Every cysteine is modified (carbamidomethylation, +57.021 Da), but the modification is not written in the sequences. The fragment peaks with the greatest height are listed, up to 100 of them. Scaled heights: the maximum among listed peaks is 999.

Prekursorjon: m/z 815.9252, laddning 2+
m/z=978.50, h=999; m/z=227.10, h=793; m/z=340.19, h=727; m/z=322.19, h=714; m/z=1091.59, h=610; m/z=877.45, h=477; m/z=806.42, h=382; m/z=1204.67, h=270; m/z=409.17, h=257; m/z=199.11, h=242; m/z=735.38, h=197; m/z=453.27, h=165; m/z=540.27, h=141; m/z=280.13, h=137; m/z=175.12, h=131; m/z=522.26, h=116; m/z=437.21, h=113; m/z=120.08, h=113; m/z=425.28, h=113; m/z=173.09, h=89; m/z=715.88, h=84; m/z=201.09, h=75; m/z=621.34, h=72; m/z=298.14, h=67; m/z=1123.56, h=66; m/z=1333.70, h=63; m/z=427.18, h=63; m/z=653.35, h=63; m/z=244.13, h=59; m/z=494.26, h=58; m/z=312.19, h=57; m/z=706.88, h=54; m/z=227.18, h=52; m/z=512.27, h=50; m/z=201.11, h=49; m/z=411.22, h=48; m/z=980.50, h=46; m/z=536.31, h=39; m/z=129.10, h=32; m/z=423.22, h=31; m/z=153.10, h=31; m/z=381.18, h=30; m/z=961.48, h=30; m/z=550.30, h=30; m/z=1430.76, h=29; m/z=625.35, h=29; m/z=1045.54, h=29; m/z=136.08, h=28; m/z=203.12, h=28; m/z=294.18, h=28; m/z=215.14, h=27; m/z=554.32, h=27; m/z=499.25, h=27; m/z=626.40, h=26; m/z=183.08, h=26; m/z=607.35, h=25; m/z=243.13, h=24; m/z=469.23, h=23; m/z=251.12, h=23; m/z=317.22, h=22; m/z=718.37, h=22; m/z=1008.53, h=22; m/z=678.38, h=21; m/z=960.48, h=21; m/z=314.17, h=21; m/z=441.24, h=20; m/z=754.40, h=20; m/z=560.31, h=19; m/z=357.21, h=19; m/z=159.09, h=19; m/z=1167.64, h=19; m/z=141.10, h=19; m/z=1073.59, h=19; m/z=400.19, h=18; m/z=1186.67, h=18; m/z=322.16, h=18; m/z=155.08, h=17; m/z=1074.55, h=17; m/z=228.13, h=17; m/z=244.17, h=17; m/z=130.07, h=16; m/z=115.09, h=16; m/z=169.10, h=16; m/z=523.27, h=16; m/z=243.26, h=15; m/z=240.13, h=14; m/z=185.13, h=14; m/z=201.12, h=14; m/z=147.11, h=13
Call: EAPELLTAANALDFR 0.99
Mods: none | Elemental formula: C72H115N19O24 | Precursor mass error: -0.2 ppm | Explained intensity: 87% | Cleavages seen: 13 of 14 | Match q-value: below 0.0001 | Protein match: Glucans biosynthesis glucosyltransferase H (Pden_1315, A1B1M6) | Position in protein: 626-640
Assigned peaks: 120.08 Imm-F; 141.10 AP-CO internal; 169.10 AP internal; 173.09 a2; 175.12 y1; 183.08 b2-H2O; 185.13 AL internal; 199.11 PE-CO internal; 201.09 b2; 215.14 LT internal; 227.10 PE internal; 227.18 LL internal; 243.13 EL internal; 244.13 TAA internal; 280.13 b3-H2O; 298.14 b3; 322.19 y2; 340.19 PEL internal; 357.21 LTAA internal; 409.17 b4-H2O; 411.22 APEL internal; 427.18 b4; 437.21 y3; 453.27 PELL internal; 512.27 a5; 522.26 b5-H2O; 540.27 b5; 550.30 y4; 554.32 PELLT internal; 621.34 y5; 625.35 a6; 653.35 b6; 706.88 y13-H2O++; 715.88 y13++; 735.38 y6; 754.40 b7; 806.42 y7; 877.45 y8; 960.48 y9-H2O; 961.48 y9-NH3; 978.50 y9; 1074.55 y10-NH3; 1091.59 y10; 1186.67 y11-H2O; 1204.67 y11; 1333.70 y12; 1430.76 y13

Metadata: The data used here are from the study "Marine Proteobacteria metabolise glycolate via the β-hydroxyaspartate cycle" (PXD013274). Source organism: Paracoccus denitrificans PD1222. Enzymatic digestion was performed using trypsin. The measurements were made on Q Exactive.